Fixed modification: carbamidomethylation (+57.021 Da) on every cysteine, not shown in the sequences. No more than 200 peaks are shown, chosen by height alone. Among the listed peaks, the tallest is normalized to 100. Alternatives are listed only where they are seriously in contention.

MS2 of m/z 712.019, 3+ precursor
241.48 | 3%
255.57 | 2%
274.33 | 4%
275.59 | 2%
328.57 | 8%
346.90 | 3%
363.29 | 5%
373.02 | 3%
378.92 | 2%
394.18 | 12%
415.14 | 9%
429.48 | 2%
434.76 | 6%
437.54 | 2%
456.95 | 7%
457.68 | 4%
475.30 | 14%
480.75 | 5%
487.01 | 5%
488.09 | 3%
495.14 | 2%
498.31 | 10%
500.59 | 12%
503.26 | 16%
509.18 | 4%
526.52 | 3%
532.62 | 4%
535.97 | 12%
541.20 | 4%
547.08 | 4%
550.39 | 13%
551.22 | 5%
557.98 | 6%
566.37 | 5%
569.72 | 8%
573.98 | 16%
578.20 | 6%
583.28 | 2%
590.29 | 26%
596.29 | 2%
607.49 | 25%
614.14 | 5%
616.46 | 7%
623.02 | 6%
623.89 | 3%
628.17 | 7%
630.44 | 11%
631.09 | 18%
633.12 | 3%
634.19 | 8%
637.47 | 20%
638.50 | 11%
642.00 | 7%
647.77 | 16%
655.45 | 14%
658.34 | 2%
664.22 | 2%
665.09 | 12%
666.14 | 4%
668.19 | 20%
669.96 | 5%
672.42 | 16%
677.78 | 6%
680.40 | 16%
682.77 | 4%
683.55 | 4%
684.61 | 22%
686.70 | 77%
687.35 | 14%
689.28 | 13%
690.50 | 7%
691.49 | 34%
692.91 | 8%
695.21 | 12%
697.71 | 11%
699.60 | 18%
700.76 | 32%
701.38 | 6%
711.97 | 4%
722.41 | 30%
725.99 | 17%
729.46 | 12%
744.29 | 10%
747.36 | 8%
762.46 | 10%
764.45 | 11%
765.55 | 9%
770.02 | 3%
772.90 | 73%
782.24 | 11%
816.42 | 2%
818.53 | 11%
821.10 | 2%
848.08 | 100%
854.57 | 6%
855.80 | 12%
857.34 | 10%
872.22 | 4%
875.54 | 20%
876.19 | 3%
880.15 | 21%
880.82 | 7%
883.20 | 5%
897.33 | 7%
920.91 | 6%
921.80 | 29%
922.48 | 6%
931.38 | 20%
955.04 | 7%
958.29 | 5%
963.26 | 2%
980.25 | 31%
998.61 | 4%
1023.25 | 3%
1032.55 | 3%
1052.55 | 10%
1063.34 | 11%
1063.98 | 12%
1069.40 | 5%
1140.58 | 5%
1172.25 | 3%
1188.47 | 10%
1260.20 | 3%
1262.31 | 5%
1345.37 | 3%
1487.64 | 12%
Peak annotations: y4 (503.26); y5 +S (590.29); y6 +T (691.49); y7 +A (762.46); y8 +L (875.54); b11 (1063.34); b13 2+ +PV (630.44); b14 2+ +L (686.70); b15 2+ +A (722.41); b16 2+ +T (772.90); b17 2+ +S (816.42); b19 2+ +ND (931.38); b20 2+ +V (980.25); b7-H2O (658.34)
Putative peptide: SMGVTAEKDSGPVLATSNDVR, 99%
Modifications: none
Molecular formula: C87H148N26O34S
Bonds covered: 8 of 20
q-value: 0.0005
Species: Trichococcus patagoniensis
Precursor neutral mass: 2133.035 Da
Order taken from the database: S1-G11, P12-V13, N18-D19

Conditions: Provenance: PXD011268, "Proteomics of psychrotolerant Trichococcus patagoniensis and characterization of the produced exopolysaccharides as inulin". The sample is from Trichococcus patagoniensis. Sample details: strain: DSM 18806T; material: cells; treatment: growth at 30 °C; extract: French press lysate, in-gel tryptic digest; fraction: gel slice b. Proteolytic enzyme: trypsin. Fragmentation by CID; spectra measured on LTQ Orbitrap. Fragment m/z values are accurate only to about 0.5.